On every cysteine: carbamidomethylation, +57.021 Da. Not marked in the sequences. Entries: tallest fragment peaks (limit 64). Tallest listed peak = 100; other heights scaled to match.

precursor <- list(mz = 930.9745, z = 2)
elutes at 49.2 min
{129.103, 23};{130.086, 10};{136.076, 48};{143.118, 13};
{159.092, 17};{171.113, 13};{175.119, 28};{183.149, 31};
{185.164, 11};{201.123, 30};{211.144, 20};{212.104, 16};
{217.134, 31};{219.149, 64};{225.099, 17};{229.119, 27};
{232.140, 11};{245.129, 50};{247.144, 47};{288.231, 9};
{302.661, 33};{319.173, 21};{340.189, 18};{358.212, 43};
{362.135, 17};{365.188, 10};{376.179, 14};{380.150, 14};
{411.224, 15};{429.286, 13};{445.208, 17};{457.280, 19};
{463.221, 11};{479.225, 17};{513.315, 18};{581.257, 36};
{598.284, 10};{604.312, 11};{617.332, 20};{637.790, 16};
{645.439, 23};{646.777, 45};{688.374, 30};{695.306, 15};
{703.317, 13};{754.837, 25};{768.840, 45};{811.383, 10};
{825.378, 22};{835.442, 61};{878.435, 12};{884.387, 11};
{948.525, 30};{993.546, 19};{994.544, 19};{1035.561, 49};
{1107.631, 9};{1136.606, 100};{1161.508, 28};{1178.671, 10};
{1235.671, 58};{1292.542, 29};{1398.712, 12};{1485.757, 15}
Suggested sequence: FVESYVTSLFANALSGR - confident, 99%
Modified residues: none | Mass error: -3.9 ppm | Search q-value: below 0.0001 | Source protein: Large ribosomal subunit protein P1 (EmuJ_001195100, A0A068XUG9) | Protein positions: 39-55 | Organism: Echinococcus multilocularis | Measured neutral mass: 1859.934 Da | Order taken from the database: F1-V2, N12-L14
Matched peaks:
{129.103, 23} = ?;{130.086, 10} = ?;{136.076, 48} = imm(Y);{143.118, 13} = ?;
{159.092, 17} = ?;{171.113, 13} = ?;{175.119, 28} = y1;{183.149, 31} = ?;
{185.164, 11} = ?;{201.123, 30} = VT internal;{211.144, 20} = ?;{212.104, 16} = ?;
{217.134, 31} = ?;{219.149, 64} = a2;{225.099, 17} = ?;{229.119, 27} = VE internal;
{232.140, 11} = y2;{245.129, 50} = ?;{247.144, 47} = b2;{288.231, 9} = ?;
{302.661, 33} = ?;{319.173, 21} = y3;{340.189, 18} = ?;{358.212, 43} = ?;
{362.135, 17} = ?;{365.188, 10} = ?;{376.179, 14} = ?;{380.150, 14} = ?;
{411.224, 15} = ?;{429.286, 13} = ?;{445.208, 17} = b4-H2O;{457.280, 19} = ?;
{463.221, 11} = b4;{479.225, 17} = ?;{513.315, 18} = ?;{581.257, 36} = ?;
{598.284, 10} = ?;{604.312, 11} = ?;{617.332, 20} = y6;{637.790, 16} = ?;
{645.439, 23} = ?;{646.777, 45} = ?;{688.374, 30} = y7;{695.306, 15} = ?;
{703.317, 13} = ?;{754.837, 25} = ?;{768.840, 45} = ?;{811.383, 10} = ?;
{825.378, 22} = ?;{835.442, 61} = y8;{878.435, 12} = ?;{884.387, 11} = ?;
{948.525, 30} = y9;{993.546, 19} = ?;{994.544, 19} = ?;{1035.561, 49} = y10;
{1107.631, 9} = ?;{1136.606, 100} = y11;{1161.508, 28} = ?;{1178.671, 10} = ?;
{1235.671, 58} = y12;{1292.542, 29} = ?;{1398.712, 12} = ?;{1485.757, 15} = y14

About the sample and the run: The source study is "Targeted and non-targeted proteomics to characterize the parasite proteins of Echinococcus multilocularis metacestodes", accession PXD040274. The sample derives from Echinococcus multilocularis. Sample details: material: metacestode vesicle tissue; method: nanoLC C18, Q Exactive, data-dependent label-free. Digestion was done with trypsin. Acquired with HCD fragmentation.